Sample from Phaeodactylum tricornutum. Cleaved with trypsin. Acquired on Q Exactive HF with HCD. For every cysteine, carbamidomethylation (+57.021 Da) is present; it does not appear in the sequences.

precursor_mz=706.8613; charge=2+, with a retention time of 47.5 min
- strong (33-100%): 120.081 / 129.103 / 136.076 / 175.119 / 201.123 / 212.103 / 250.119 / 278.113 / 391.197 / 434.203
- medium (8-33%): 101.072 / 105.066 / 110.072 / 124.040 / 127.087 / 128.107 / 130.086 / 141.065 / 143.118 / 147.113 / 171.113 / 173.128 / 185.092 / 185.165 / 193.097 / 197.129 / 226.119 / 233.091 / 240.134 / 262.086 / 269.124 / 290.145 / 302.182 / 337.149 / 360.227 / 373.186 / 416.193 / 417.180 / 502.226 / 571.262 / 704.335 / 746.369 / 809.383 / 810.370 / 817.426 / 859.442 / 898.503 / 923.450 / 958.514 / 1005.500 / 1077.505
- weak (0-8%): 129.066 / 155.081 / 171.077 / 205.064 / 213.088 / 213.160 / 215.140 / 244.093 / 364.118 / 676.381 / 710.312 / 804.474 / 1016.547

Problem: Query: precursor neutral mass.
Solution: 1411.708 Da, found by subtracting 1.00728 from the m/z and multiplying the difference by 2.

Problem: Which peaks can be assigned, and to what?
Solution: {"imm(Y)": 136.08, "a2": 250.12, "b3": 391.20, "b2": 278.11, "y1-H2O": 129.10, "y1": 147.11, "y7": 810.37, "y9-NH3": 1005.50, "y8": 923.45, "y1-NH3": 130.09, "y9-CH4SO": 958.51, "y7-CH4SO": 746.37, "b3-H2O": 373.19, "y3": 360.23, "internal-TM[Oxidation]D": 364.12}

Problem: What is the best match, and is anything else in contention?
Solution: {"NYLVLSTM[Oxidation]DNVK": "firm"}

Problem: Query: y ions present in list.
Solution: y1, y3, y7 and y8.

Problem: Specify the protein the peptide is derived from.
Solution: Prolyl endopeptidase (PTTT1_LOCUS8870, A0A8J9S1I5), residues 427 to 438.

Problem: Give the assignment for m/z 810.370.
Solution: That's y7 at m/z 810.370, in other words the last 7 residues (STMDNVK), charge 1+.

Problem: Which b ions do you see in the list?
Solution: b2 and b3.